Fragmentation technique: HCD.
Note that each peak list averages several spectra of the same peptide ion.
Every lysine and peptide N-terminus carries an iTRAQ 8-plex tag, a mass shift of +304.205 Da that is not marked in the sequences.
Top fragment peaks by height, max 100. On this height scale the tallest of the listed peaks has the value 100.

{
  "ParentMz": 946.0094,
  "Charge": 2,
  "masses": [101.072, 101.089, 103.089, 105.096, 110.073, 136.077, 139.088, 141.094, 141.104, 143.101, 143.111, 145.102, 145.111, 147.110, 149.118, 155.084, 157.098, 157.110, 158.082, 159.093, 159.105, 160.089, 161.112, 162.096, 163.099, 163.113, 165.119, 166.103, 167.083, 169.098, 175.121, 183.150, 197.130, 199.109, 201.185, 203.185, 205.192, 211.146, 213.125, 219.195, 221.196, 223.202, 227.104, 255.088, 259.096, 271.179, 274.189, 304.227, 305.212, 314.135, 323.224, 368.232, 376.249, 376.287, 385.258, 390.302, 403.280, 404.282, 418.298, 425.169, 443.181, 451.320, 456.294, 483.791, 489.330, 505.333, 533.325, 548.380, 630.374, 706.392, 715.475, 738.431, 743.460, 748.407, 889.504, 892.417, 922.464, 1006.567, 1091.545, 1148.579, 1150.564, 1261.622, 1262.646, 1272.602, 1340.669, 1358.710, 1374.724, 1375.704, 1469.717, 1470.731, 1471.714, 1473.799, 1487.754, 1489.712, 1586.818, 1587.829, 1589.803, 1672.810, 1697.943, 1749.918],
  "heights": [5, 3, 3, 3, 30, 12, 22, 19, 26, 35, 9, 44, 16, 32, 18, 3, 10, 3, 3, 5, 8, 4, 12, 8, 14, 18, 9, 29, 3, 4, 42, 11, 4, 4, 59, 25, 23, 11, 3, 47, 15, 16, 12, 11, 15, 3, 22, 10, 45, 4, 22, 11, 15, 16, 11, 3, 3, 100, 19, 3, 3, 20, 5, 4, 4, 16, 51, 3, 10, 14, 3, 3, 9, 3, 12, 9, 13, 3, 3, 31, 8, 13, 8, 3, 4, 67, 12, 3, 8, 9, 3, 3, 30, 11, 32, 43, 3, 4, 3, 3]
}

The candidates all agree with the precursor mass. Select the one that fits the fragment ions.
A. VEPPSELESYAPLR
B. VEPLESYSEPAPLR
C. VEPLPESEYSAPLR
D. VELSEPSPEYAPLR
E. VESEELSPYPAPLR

Answer: C (VEPLPESEYSAPLR). Matched b and y ion counts: 10 for A, 11 for B, 13 for C, 8 for D and 7 for E.

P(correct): 0.99
Ion assignments: [(175.12, "y1"), (385.26, "y3"), (456.29, "y4"), (706.39, "y6"), (922.46, "y8"), (1148.58, "y10"), (1261.62, "y11"), (1358.71, "y12"), (1487.75, "y13"), (404.28, "b1"), (533.33, "b2"), (630.37, "b3"), (743.46, "b4"), (157.11, "y1-H2O"), (271.18, "y2-NH3"), (368.23, "y3-NH3"), (1340.67, "y12-H2O"), (1469.72, "y13-H2O"), (1470.73, "y13-NH3"), (376.29, "a1"), (505.33, "a2"), (715.48, "a4"), (314.14, "internal-PES"), (443.18, "internal-PESE"), (136.08, "immonium Y"), (305.21, "tag ion"), (1262.65, "y11 M+1"), (1471.71, "y13-NH3 M+1")]